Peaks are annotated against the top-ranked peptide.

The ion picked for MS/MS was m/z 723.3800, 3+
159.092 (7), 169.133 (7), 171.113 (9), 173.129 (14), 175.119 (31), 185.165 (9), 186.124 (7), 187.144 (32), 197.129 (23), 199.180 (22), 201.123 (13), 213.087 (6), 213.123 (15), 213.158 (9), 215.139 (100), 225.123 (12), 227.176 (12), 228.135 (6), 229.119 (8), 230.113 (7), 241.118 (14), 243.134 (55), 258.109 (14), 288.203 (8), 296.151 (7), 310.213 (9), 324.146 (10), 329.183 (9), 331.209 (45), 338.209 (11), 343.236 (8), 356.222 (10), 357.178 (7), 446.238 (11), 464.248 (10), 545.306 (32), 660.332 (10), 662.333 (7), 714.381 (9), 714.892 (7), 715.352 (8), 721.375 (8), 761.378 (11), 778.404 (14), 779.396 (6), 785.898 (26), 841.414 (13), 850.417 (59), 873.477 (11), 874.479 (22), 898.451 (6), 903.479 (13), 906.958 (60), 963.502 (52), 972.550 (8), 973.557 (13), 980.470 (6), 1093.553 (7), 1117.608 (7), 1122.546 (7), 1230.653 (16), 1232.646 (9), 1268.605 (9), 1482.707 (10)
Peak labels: y1 +R = 175.119 | y3 +GV = 331.209 | y4 +N(deam) = 446.238 | y5 +V = 545.306 | y6 +D = 660.332 | y7 +T = 761.378 | y13 2+ = 721.375 | y14 2+ +E = 785.898 | y15 2+ +E = 850.417 | y16 2+ +I = 906.958 | y17 2+ +I = 963.502 | b2 +EI = 243.134 | b3 +I = 356.222 | y12-NH3 = 1268.605 | y15-H2O 2+ = 841.414 | y16-NH3 2+ = 898.451 | b2-H2O = 225.123 | b3-H2O = 338.209 | a2 = 215.139 | internal II-CO = 199.180 | internal II = 227.176 | internal QE-CO = 230.113 | internal QE = 258.109
Candidate sequences:
#1 EIIIEERPGQELTDVN(deam)GVR: firm
Modified residues: deamidation on N16; Monoisotopic mass: 2167.1121 Da; Intensity explained: 59%; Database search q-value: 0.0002; Protein match: Methylthioribose-1-phosphate isomerase (MRI1, Q9BV20); Location: 294-312; Species: Homo sapiens; Residues the ladder does not order: E1-I2, R7-L12, G17-V18

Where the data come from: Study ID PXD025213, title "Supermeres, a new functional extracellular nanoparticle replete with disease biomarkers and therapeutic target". Source species: Homo sapiens. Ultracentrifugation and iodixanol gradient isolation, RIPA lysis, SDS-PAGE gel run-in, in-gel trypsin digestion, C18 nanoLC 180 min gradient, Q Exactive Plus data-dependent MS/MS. Digested with trypsin. Fragmentation was carried out by HCD, with Q Exactive Plus as the instrument.